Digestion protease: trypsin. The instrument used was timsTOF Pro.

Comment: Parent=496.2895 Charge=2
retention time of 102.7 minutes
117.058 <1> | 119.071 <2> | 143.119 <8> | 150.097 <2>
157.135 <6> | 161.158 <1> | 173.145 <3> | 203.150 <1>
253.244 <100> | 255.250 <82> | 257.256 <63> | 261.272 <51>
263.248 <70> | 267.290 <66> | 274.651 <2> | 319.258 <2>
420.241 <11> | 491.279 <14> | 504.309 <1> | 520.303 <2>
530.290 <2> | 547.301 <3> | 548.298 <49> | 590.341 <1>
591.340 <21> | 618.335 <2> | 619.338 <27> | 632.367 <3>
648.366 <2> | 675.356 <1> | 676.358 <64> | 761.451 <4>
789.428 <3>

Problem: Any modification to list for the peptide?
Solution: Modified: yes (a TMTpro tag on the N-terminus).

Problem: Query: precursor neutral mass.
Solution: 990.564 Da, found by subtracting 1.00728 from the m/z and multiplying the difference by 2.

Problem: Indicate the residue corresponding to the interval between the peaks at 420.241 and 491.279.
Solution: Gap of 71.038 observed, consistent with residue mass 71.037 for alanine (A).

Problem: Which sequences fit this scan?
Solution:
  [+304.2071]-DAGAGLLA | 0.98

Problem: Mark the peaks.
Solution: 420.241 = b1 | 491.279 = b2 | 520.303 = a3 | 530.290 = b3-H2O | 548.298 = b3 | 591.340 = a4 | 619.338 = b4 | 648.366 = a5 | 676.358 = b5

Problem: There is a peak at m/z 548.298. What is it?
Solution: m/z 548.298, ion b3, the first 3 residues (DAG), charge 1+.

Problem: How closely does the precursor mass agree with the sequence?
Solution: Computed m/z 496.2908, giving -2.6 ppm error.